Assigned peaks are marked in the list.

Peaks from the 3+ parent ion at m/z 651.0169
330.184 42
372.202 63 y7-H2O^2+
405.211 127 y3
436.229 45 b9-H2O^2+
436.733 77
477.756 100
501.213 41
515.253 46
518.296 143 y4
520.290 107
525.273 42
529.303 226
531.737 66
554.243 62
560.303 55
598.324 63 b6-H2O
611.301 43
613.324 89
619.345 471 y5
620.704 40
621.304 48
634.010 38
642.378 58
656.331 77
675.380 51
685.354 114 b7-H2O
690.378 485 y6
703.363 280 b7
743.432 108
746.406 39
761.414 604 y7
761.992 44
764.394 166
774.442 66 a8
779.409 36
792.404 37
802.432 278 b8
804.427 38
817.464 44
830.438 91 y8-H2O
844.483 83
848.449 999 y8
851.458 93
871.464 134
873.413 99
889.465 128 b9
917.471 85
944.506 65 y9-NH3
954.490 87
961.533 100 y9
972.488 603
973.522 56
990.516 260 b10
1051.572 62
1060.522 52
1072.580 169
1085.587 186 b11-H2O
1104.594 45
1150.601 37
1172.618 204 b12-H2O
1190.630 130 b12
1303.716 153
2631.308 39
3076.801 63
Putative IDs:
1) KTDLTGSVSTISAATITER 99%
Chemical formula: C81H143N23O32
Monoisotopic mass: 1950.0269 Da
Mass error: +1.0 ppm
Intensity explained: 57%
Observed mass: 1950.029 Da
Residues the ladder does not order: K1-S7, T17-R19
Likely also present: MVVETTIPGVEK, 2+, precursor 651.85. Ions: 330.184 [b3], 529.303 [y5], 743.432 [y7], 844.483 [y8], 871.464 [b8], 973.522 [y9]

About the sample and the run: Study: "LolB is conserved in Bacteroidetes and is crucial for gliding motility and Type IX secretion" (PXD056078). The biological material was derived from Flavobacterium johnsoniae. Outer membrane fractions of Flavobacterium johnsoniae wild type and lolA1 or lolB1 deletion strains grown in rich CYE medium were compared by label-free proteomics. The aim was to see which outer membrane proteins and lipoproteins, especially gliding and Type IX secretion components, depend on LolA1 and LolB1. Enzyme: trypsin. The peptides were measured on timsTOF Pro.